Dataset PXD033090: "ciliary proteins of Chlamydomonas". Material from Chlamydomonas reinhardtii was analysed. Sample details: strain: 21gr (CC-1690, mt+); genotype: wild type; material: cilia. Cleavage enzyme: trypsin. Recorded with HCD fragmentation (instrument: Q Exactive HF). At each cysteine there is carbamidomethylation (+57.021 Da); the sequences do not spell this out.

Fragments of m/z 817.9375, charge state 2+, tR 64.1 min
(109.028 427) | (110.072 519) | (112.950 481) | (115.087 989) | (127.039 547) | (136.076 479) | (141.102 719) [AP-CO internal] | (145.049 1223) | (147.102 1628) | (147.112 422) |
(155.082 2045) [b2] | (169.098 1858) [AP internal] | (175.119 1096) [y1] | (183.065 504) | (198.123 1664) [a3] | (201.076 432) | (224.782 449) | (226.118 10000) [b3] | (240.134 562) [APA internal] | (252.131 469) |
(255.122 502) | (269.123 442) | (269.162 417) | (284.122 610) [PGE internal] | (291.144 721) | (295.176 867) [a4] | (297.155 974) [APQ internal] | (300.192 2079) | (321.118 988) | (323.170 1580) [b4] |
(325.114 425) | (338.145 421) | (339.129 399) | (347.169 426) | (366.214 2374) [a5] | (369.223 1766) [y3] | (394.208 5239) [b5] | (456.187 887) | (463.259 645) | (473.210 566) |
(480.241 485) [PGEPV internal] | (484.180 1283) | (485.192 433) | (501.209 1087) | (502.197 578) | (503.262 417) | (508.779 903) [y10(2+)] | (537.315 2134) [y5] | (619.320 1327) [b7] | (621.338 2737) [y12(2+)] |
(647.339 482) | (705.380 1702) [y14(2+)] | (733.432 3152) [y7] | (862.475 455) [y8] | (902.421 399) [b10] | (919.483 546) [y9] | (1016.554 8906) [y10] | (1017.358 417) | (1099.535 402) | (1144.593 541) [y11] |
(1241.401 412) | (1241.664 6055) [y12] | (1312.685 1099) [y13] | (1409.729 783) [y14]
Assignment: PGAPAPQPGEPVPAPPR (high, 99%)
PTMs: none
Elemental formula: C74H115N21O21
Calculated monoisotopic mass: 1633.8576 Da
Error: +1.7 ppm
Bonds covered: 12 of 16
Source protein: adenylate kinase (CHLRE_06g249900v5, A8HYW3)
Protein positions: 300-316
Protein's organism: Chlamydomonas reinhardtii
Residues whose order the peaks leave open: P1-G2, P11-V12, P13-A14